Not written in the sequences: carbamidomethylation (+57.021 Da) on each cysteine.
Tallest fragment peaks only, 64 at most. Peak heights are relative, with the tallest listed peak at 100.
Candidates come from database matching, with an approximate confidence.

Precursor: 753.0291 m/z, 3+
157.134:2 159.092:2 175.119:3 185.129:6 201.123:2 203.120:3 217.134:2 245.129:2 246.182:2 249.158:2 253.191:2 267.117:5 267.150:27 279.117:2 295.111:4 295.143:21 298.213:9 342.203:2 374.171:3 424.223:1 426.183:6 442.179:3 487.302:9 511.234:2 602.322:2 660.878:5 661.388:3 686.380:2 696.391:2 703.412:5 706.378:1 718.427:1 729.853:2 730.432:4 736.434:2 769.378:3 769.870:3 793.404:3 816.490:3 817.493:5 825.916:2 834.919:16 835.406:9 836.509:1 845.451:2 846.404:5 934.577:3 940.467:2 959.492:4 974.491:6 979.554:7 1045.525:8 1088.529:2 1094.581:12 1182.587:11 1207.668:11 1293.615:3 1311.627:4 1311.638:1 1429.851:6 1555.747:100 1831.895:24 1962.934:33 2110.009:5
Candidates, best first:
  FFMYLPFEHAEDKDLQAR | 0.99
Chemical formula: C105H149N25O29S
Mass error: -0.8 ppm
Bond coverage: 14 of 17
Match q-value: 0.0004
Organism: Nematostella vectensis
Precursor neutral mass: 2256.065 Da
Residues whose order the peaks leave open: D12-K13, L15-A17
Assignments:
ion	m/z
y13+	1555.747
y16+	1962.934
a2+	267.150
y15+	1831.895
b2+	295.143
y14++	834.919
y10+	1182.587
y4+	487.302
y9+	1045.525
y8+	974.491
b3+	426.183
int MY-CO	267.117
y17+	2110.009
y11+	1311.627
int MY	295.111
y13-H2O++	769.378
int FMY	442.179
y11-H2O+	1293.615
y1+	175.119
int PFE	374.171
y13-NH3++	769.870
int PF	245.129
y12++	729.853
y7+	845.451
y5+	602.322
int PF-CO	217.134
int FM	279.117
y14-H2O++	825.916

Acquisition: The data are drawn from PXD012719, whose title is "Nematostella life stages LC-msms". The sample was taken from Nematostella vectensis. Protease used: trypsin. Measurements were performed with Q Exactive as the instrument. Charge deconvolution was applied to those fragments whose charge was readable.